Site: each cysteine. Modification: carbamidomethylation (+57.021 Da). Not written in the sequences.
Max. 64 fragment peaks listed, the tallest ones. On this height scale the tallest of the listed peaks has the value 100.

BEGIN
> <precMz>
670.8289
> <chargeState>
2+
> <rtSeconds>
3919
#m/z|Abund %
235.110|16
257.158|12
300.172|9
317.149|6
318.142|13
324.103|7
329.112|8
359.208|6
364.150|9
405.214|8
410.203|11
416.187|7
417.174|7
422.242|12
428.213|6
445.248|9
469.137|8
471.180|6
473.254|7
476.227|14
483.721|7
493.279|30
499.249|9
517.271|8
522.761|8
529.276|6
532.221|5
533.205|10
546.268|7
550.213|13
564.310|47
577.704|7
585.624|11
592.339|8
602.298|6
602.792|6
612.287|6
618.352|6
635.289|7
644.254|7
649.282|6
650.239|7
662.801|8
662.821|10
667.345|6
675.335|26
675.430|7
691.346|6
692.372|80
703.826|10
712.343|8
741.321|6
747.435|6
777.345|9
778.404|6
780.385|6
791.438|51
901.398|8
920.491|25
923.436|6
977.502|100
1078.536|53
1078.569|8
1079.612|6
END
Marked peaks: y9 977.502; y6 692.372; y7 791.438; y5 564.310; y4 493.279; y6-NH3 675.335; y8 920.491; a2 235.110; b5 550.213; y3 422.242; b7 777.345; b3 364.150; y10 1078.569; y3-NH3 405.214; b9-H2O 901.398; EVQA internal 428.213; b6 649.282
ID: DFTGEVQAAFQK, 99%
Chemical formula: C60H89N15O20; Calculated monoisotopic mass: 1339.6408 Da; Mass error: +1.8 ppm; Cleavages seen: 8 of 11; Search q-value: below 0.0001; From protein: Hemoglobin beta embryonic-1.1 (LOC116059737, A0A8C9WXL1); Residues: 166-177; Observed mass: 1339.643 Da; Order taken from the database: D1-F2, F10-K12

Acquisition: The peptides come from proteins digested with trypsin. Mass spectrometer: timsTOF Pro.